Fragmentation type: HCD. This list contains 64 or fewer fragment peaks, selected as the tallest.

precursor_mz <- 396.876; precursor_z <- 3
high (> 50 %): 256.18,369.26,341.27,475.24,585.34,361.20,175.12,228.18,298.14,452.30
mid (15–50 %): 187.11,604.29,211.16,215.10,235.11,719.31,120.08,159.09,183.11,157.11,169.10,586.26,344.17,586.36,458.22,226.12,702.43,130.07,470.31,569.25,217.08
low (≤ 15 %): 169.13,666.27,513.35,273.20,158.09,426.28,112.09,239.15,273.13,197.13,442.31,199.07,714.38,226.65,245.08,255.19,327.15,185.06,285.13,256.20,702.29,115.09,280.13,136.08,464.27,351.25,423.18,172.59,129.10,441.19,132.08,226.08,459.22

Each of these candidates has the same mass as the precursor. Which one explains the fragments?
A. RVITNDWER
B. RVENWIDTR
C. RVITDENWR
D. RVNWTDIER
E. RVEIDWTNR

Chosen: C (RVITDENWR). For the b and y ions, the match counts are 5 for A, 2 for B, 10 for C, 2 for D and 2 for E.

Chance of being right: 0.99
Fragment annotation:
175.12 y1
361.20 y2
475.24 y3
604.29 y4
719.31 y5
256.18 b2
369.26 b3
470.31 b4
585.34 b5
714.38 b6
157.11 y1-H2O
158.09 y1-NH3
344.17 y2-NH3
172.59 y2-NH3++
458.22 y3-NH3
702.29 y5-NH3
239.15 b2-NH3
351.25 b3-H2O
452.30 b4-H2O
226.65 b4-H2O++
228.18 a2
341.27 a3
442.31 a4
199.07 internal TD-H2O
217.08 internal TD
245.08 internal DE
112.09 imm R-NH3
159.09 imm W